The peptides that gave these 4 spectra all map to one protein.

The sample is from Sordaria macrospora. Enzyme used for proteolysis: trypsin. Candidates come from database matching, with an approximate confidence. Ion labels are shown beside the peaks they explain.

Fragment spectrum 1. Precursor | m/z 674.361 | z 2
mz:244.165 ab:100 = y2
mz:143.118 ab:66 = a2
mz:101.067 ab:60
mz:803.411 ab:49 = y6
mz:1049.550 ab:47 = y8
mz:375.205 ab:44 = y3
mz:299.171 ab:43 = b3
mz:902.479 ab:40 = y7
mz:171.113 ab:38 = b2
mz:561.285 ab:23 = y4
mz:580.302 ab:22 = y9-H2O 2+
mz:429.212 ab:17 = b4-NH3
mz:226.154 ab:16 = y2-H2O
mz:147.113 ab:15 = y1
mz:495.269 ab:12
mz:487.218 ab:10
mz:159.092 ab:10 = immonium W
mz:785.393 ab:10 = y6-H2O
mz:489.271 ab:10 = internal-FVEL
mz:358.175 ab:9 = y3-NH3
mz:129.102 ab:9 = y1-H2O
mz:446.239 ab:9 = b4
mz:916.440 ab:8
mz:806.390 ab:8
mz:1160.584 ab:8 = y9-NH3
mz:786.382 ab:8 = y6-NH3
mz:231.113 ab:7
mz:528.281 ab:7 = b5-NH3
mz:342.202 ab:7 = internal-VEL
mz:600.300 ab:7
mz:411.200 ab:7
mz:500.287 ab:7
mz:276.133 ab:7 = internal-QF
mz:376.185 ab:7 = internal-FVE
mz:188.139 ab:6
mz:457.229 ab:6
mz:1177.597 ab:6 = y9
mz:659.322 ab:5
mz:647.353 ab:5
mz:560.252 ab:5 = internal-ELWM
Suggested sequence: GLQFVELWMPK (very strong, 99%)

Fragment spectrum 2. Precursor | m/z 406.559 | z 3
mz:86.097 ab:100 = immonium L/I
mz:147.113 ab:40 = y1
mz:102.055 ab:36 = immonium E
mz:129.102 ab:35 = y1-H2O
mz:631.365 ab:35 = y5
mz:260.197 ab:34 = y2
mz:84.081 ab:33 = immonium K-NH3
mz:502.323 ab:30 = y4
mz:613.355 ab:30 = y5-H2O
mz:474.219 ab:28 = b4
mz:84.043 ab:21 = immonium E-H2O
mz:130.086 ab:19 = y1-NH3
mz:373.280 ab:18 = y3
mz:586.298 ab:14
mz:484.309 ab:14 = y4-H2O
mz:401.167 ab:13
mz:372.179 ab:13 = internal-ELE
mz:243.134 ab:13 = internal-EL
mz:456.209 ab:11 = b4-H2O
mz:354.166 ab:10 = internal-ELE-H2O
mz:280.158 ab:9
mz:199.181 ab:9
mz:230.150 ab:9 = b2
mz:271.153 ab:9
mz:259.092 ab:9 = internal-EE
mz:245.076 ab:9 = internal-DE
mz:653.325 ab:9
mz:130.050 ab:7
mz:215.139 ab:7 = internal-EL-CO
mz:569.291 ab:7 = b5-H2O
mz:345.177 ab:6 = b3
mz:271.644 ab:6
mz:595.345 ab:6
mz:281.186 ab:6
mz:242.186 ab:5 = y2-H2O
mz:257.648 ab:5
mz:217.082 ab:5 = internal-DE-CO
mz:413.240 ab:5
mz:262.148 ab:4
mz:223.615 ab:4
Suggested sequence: TKDELEELLK (very strong, 99%)

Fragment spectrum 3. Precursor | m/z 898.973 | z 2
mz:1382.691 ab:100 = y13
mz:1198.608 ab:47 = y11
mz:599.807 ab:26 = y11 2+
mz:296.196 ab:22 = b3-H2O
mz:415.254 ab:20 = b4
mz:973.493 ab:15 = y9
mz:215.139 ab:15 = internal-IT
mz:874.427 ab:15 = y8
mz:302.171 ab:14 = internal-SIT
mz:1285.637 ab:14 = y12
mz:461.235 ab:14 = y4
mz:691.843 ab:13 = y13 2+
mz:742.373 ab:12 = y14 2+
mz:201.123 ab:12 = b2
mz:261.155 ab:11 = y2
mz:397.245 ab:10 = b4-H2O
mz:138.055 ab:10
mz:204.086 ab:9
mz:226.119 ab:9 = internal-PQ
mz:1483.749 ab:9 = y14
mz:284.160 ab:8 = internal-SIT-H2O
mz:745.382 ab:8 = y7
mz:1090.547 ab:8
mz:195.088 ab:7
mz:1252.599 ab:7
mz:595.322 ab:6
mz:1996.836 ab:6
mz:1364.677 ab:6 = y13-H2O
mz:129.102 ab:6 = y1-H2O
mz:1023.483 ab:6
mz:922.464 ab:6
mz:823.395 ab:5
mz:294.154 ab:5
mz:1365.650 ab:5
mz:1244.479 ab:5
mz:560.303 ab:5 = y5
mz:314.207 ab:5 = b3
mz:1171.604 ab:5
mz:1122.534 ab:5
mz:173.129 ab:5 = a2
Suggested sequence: LSITPSPQVENAVAENK (very strong, 99%)

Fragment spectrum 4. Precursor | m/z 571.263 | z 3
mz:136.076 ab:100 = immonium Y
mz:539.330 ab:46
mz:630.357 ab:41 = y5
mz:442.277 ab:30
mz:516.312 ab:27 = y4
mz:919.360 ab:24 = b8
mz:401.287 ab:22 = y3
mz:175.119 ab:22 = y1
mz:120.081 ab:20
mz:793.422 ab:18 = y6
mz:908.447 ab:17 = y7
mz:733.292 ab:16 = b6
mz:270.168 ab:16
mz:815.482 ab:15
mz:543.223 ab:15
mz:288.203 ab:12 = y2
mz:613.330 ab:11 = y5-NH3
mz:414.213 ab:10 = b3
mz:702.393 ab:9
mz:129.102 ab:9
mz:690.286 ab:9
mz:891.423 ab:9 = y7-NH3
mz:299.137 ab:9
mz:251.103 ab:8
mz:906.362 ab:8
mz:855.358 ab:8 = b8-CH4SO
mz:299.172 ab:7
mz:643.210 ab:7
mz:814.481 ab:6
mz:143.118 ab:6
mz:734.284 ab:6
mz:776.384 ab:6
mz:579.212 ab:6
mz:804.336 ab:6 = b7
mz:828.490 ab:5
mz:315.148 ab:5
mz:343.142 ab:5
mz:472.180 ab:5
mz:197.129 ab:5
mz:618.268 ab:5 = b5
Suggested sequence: YIHGM(ox)DADYNDIIR (very strong, 99%)

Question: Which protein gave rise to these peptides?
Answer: Pyruvate decarboxylase (SMACR_03488, A0A8S8ZJ11).

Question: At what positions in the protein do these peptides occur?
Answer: LSITPSPQVENAVAENK (350-366), YIHGMDADYNDIIR (486-499), TKDELEELLK (523-532), GLQFVELWMPK (541-551).

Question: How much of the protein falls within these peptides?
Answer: The protein has 576 residues and they cover 52 of them (9%).